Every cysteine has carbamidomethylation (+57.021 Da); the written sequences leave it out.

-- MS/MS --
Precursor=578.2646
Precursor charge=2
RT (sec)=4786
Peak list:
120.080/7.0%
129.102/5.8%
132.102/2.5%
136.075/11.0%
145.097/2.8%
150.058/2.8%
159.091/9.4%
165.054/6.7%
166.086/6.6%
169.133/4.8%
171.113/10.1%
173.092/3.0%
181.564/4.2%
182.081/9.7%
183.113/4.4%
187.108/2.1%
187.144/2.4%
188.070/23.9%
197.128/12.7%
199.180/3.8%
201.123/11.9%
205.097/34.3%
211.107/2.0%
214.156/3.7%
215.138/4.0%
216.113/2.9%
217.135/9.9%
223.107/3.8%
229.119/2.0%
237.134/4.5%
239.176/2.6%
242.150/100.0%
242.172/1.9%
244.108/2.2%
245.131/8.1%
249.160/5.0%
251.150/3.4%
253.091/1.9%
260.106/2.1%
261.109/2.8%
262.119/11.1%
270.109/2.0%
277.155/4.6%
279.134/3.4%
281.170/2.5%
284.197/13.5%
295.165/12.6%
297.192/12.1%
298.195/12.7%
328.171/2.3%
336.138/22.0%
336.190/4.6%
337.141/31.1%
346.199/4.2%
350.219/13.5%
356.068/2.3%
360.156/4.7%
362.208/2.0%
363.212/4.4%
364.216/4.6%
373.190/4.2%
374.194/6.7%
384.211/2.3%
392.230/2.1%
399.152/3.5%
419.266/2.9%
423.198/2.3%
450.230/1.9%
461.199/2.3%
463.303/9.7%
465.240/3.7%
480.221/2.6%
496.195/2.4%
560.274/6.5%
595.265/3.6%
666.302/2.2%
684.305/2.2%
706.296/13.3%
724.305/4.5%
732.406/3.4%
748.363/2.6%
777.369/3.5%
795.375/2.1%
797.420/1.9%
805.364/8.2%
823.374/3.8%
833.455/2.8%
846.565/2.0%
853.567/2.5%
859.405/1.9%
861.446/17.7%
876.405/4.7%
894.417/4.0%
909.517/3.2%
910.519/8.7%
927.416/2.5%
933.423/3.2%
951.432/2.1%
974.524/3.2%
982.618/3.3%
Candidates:
#1 EVGWHDVAGW (0.99)
Modified residues: none; Elemental formula: C54H70N14O15; Calculated mass: 1154.5145 Da; Precursor error: +0.1 ppm; Explained intensity: 18%; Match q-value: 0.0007; Protein match: ATP-dependent 6-phosphofructokinase, liver type (PFKL, P17858); Position in protein: 449-458; Organism: Homo sapiens; Precursor neutral mass: 1154.515 Da
Fragment annotation:
* 159.09 = imm(W)
* 201.12 = a2
* 205.10 = y1
* 211.11 = b2-H2O
* 229.12 = b2
* 244.11 = y2-H2O
* 262.12 = y2
* 666.30 = y6-H2O
* 684.31 = y6
* 706.30 = b6-H2O
* 724.31 = b6
* 795.38 = a7
* 805.36 = b7-H2O
* 823.37 = b7
* 876.41 = b8-H2O
* 894.42 = b8
* 927.42 = y8
* 933.42 = b9-H2O
* 951.43 = b9

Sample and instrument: organism=Homo sapiens. The protein sample was treated with chymotrypsin for digestion. Fragmentation was carried out by HCD, with Orbitrap Eclipse as the instrument.